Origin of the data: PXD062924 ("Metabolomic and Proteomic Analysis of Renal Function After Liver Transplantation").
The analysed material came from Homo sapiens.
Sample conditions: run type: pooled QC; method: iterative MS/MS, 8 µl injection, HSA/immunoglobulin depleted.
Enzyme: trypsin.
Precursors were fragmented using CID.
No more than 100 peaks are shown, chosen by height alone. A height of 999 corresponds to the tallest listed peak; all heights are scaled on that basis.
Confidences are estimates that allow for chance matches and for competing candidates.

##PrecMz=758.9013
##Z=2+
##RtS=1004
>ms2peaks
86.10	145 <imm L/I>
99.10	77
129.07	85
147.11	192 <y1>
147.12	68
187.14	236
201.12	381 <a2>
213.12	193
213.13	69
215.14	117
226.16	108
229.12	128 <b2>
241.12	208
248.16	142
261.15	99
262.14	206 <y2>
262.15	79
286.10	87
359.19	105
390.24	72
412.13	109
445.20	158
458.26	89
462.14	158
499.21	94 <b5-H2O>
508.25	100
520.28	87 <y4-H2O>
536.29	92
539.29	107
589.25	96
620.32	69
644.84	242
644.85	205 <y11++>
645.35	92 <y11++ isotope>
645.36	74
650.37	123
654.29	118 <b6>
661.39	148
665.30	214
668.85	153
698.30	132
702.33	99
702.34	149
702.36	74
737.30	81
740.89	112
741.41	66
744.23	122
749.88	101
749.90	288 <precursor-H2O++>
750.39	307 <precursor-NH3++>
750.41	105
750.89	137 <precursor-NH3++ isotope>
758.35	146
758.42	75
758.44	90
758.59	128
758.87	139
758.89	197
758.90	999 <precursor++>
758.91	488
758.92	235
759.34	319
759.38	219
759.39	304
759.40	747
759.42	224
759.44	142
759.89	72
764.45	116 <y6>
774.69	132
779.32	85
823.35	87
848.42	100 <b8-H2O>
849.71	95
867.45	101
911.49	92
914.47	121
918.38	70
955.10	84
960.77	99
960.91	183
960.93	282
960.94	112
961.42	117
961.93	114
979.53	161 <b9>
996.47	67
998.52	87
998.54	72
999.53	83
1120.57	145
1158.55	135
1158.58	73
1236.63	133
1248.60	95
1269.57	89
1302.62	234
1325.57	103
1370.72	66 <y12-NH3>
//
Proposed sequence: EVSSNHVLIYLDK 95%
PTMs: none | Molecular formula: C68H109N17O22 | Monoisotopic mass: 1515.7933 Da | Precursor mass error: -3.5 ppm | Explained intensity: 25% | Bonds covered: 6 of 12 | Taxon: Homo sapiens | Precursor neutral mass: 1515.788 Da | Cleavage: one end was not made by the enzyme | Order not fixed by the main ion series: E1-V2, S3-H6, Y10-L11